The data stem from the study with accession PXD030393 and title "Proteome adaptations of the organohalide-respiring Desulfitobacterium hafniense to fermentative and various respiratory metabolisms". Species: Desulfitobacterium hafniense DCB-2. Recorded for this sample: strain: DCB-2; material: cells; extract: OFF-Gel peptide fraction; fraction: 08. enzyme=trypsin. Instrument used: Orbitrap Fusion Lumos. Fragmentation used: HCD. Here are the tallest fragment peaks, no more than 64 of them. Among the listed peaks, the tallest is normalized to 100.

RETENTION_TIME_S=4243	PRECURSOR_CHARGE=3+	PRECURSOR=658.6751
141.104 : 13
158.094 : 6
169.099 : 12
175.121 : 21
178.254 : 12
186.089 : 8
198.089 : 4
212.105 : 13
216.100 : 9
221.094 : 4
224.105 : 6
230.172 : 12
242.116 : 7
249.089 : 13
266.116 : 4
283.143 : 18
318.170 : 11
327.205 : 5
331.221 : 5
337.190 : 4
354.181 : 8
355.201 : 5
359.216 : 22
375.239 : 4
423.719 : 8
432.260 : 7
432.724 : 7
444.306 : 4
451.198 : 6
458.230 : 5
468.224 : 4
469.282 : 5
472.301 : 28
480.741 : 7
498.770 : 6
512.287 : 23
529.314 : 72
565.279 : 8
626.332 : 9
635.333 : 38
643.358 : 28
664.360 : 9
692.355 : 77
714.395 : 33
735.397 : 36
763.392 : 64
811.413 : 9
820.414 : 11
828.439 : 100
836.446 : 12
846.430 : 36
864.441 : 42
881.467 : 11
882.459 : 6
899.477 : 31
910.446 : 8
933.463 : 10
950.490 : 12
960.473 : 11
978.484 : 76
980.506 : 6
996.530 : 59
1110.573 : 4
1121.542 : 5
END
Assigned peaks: 175.12: y1, 375.24: y3, 432.26: y4, 529.31: y5, 643.36: y6, 714.40: y7, 828.44: y8, 899.48: y9, 996.53: y10, 498.77: y10(2+), 1110.57: y11, 359.22: b1, 472.30: b2, 635.33: b3, 692.36: b4, 763.39: b5, 864.44: b6, 978.48: b7, 158.09: y1-NH3, 512.29: y5-NH3, 626.33: y6-NH3, 811.41: y8-NH3, 881.47: y9-H2O, 882.46: y9-NH3, 846.43: b6-H2O, 960.47: b7-H2O, 331.22: a1, 444.31: a2, 664.36: a4, 735.40: a5, 836.45: a6, 950.49: a7, 141.10: internal-PA-CO, 169.10: internal-PA, 186.09: internal-AN, 198.09: internal-TN-H2O, 212.11: internal-NP, 216.10: internal-TN, 224.11: internal-PGS-H2O, 242.12: internal-PGS, 283.14: internal-NPA, 354.18: internal-PANA, 355.20: internal-PGSI, 468.22: internal-PANAN, 565.28: internal-PANANP, 230.17: whole tag
Likeliest peptide: [+229.1629]-ELM[+31.9898]GATNPANANPGSIR
Reliability: 0.90
Elemental formula: C78[13C]4H137N24[15N]O29S
Precursor error: +9.9 ppm
Bonds covered: 15 of 16
Protein match: Nucleoside diphosphate kinase (ndk, B8FZD1)
Residues: 86-102
Species: Desulfitobacterium hafniense